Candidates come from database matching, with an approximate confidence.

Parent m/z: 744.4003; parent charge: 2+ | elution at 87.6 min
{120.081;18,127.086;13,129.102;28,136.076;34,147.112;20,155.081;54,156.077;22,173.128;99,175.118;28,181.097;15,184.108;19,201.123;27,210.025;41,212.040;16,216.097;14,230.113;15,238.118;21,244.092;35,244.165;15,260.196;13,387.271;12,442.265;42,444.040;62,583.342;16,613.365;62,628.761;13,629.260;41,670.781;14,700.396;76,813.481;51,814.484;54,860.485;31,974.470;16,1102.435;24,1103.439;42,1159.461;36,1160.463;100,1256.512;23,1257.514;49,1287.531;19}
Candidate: DQLNIIVSYPPTK
Reliability: 90%
Chemical formula: C68H110N16O21 | Theoretical neutral mass: 1486.8031 Da | Explained intensity: 13% | Cleavages seen: 3 of 12 | Taxon: Homo sapiens | Neutral mass: 1486.786 Da
What each peak is: {"129.102": "y1-H2O", "136.076": "immonium Y", "147.112": "y1", "216.097": "a2", "244.092": "b2", "442.265": "y4"}

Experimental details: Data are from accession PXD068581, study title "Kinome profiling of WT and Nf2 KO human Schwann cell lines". Sample: Homo sapiens. The sample: strain: hTERT ipn02.3 2lambda Schwann cell line; material: cultured Schwann cells; genotype: NF2 knockout; clone: NF2 knockout clone 3; medium: DMEM with 10% fetal bovine serum; extract: multiplexed kinase inhibitor bead (MIB) enrichment. The proteins were cleaved with trypsin. The measurements used Q Exactive HF as the mass spectrometer and HCD for fragmentation.